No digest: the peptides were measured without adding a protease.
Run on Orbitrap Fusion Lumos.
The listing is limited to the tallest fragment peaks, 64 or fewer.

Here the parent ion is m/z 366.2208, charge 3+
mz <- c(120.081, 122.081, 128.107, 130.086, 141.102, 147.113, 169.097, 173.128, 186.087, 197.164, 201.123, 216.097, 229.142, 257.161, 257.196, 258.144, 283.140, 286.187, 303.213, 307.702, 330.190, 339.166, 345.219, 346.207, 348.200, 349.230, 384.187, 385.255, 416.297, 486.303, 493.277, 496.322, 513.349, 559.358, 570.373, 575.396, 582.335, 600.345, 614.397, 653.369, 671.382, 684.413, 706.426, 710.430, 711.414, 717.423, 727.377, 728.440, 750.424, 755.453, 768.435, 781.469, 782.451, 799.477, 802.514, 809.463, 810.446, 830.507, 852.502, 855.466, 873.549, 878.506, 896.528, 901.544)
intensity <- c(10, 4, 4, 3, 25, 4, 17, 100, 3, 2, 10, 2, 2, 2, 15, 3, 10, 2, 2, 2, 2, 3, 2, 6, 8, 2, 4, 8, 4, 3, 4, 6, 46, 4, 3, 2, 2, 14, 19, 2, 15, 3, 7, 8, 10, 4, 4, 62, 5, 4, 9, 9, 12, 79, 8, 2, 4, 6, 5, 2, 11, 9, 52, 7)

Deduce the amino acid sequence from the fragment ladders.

The 3+ precursor ion, m/z 366.2208, has neutral mass 1095.641 Da.

y ladder from the C-terminus, baseline water + proton = 19.018:
y1 147.113: +128.095 = K
y2 303.213: +156.100 = R
y3 416.297: +113.084 = L/I
y4 513.349: +97.052 = P
y5 614.397: +101.048 = T
y6 728.440: +114.043 = N
y7 799.477: +71.037 = A
y8 896.528: +97.051 = P
Delta (MH+ - last y): 200.12 = possibly L/I + S, or T + V

What the steps support is {200.12}PANTPLRK; they leave the rest open. Read L as L or I.

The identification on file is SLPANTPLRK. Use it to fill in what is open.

- SL: calculated 200.116, observed 200.12
Calculated mass 1095.640 Da; observed 1095.641 Da.

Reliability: 99%
Matched peaks: 147.113 y1+; 303.213 y2+; 416.297 y3+; 513.349 y4+; 614.397 y5+; 307.702 y5++; 728.440 y6+; 799.477 y7+; 896.528 y8+; 201.123 b2+; 130.086 y1-NH3+; 286.187 y2-NH3+; 496.322 y4-NH3+; 710.430 y6-H2O+; 711.414 y6-NH3+; 781.469 y7-H2O+; 782.451 y7-NH3+; 173.128 a2+; 141.102 internal-PA-CO; 169.097 internal-PA; 186.087 internal-AN; 216.097 internal-NT; 283.140 internal-PAN; 384.187 internal-PANT